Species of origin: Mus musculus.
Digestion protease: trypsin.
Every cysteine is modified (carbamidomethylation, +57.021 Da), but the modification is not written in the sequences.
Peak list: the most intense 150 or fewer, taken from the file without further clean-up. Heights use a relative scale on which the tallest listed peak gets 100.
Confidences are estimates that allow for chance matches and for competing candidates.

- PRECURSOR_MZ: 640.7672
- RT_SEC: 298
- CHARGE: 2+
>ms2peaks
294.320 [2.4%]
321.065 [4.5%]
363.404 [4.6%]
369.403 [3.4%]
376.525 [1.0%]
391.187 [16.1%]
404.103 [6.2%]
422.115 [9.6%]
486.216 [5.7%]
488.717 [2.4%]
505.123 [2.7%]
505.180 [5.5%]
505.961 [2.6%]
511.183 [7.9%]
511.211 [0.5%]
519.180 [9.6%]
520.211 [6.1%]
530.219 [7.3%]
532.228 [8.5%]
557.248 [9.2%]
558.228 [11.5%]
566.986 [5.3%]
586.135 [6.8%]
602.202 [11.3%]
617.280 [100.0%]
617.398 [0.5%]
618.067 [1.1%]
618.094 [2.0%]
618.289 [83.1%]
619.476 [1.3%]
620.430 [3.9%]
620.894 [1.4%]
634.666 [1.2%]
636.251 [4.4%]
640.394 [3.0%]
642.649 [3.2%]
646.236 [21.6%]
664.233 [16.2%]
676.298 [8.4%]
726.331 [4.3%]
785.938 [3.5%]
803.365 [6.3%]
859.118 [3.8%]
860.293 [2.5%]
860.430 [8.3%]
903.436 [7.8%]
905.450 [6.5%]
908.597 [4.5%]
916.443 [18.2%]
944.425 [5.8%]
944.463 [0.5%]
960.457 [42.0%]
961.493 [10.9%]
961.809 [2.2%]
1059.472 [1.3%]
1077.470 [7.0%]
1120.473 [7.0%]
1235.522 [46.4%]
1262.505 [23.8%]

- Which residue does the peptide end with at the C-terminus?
  Arginine (R)

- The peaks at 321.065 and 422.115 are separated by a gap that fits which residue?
  The spacing of 101.050 matches threonine (T), whose residue mass is 101.048.

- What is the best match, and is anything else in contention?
  CCTK[Glutaryl]PESER (prob. 90%)

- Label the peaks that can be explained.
  617.280 -> y5, 960.457 -> y7, 646.236 -> b4-H2O, 664.233 -> b4, 391.187 -> y3, 422.115 -> b3, 1120.473 -> y8, 404.103 -> b3-H2O, 321.065 -> b2